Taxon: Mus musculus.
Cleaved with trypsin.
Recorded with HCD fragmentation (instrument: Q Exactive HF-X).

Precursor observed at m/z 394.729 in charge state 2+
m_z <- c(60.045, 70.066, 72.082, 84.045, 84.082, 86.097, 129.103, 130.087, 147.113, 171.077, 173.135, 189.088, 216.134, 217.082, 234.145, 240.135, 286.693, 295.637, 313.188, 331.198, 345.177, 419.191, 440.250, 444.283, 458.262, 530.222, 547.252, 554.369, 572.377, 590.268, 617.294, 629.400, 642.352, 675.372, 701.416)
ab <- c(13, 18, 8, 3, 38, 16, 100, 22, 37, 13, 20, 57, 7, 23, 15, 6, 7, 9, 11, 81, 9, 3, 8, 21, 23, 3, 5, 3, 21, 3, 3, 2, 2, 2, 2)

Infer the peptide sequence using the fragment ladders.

The precursor at m/z 394.729, charge 2+, has a neutral mass of 787.443 Da.

Start at 19.018 (water plus a proton) and follow the y series from the C-terminus:
y1 147.113: +128.095 = K
y2 234.145: +87.032 = S
y3 331.198: +97.053 = P
y4 444.283: +113.085 = L/I
y5 572.377: +128.094 = K
y6 701.416: +129.039 = E
Remaining mass between the last y ion and MH+: 87.03 = S

Take a proton (1.007) as the start and read the b series from the N-terminus:
b2 217.082: +216.075 = a gap that fits C + L/I, or D + T, or E + S (order open)
b3 345.177: +128.095 = K
b4 458.262: +113.085 = L/I
b6 642.352: +184.090 = a gap that fits P + S (order open)
The gap from the last b ion to the whole peptide (MH+, less water) is 128.09, which corresponds to K

The sequence assigned to this spectrum is SEKIPSK, and its computed mass is 787.444 Da. These steps cannot tell L from I.

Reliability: 0.98
Labelled peaks:
mz,ion
129.103,y_1-H2O+
331.198,y_3+
189.088,a_2+
84.082,imm. K-NH3
147.113,y_1+
217.082,b_2+
458.262,b_4+
130.087,y_1-NH3+
572.377,y_5+
444.283,y_4+
70.066,imm. P
86.097,imm. L/I
234.145,y_2+
60.045,a_1+
313.188,y_3-H2O+
345.177,b_3+
440.250,b_4-H2O+
286.693,y_5++
216.134,y_2-H2O+
554.369,y_5-H2O+
84.045,imm. E-H2O
642.352,b_6+
701.416,y_6+